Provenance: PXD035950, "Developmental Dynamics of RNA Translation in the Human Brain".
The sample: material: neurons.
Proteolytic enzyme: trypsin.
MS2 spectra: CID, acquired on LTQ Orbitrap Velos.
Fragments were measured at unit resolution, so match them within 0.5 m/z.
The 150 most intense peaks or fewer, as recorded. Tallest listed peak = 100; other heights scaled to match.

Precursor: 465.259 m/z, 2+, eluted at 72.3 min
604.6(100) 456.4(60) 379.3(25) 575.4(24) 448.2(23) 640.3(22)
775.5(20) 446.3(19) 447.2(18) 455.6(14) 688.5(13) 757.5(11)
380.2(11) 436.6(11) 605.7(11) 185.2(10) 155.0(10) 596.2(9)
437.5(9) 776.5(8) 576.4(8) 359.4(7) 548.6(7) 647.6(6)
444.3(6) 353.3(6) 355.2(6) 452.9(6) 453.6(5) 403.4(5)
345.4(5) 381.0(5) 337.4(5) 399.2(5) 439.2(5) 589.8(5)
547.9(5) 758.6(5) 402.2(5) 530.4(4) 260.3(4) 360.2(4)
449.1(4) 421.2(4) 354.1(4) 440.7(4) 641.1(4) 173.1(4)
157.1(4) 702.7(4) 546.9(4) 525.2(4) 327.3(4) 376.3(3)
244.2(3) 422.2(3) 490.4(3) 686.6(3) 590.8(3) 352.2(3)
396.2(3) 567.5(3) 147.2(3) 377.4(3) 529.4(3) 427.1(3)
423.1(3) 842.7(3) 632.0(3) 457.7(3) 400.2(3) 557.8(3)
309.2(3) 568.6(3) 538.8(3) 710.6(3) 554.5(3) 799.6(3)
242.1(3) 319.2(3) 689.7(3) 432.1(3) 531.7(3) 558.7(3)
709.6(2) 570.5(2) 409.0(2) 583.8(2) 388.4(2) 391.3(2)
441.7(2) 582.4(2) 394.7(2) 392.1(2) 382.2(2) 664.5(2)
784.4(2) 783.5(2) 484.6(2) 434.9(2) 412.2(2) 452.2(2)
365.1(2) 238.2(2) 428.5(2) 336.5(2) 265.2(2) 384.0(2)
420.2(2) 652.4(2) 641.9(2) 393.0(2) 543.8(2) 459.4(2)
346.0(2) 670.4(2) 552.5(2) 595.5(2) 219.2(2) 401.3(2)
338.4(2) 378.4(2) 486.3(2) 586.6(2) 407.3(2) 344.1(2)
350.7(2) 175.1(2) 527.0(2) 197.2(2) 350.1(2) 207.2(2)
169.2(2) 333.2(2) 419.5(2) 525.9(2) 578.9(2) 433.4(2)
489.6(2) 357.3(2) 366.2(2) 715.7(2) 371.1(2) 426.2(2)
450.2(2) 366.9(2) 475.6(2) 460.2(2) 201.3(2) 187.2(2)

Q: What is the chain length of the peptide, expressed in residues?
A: Its length is 8 residues.

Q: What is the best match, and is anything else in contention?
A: GPSLEWLK
Assignment confidence: high

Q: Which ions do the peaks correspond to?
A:
147.2 y1
260.3 y2
355.2 b4
379.3 y6-H2O++
446.3 y3
456.4 precursor-H2O++
575.4 y4
576.4 y4 M+1
688.5 y5
689.7 y5 M+1
757.5 y6-H2O
758.6 y6-H2O M+1
775.5 y6
776.5 y6 M+1
783.5 b7

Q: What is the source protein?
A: NADH dehydrogenase [ubiquinone] 1 alpha subcomplex subunit 3 (NDUFA3, O95167), residues 75 to 82.

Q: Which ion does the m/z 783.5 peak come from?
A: Peak m/z 783.5 -> b7: the first 7 residues (GPSLEWL), charge 1+.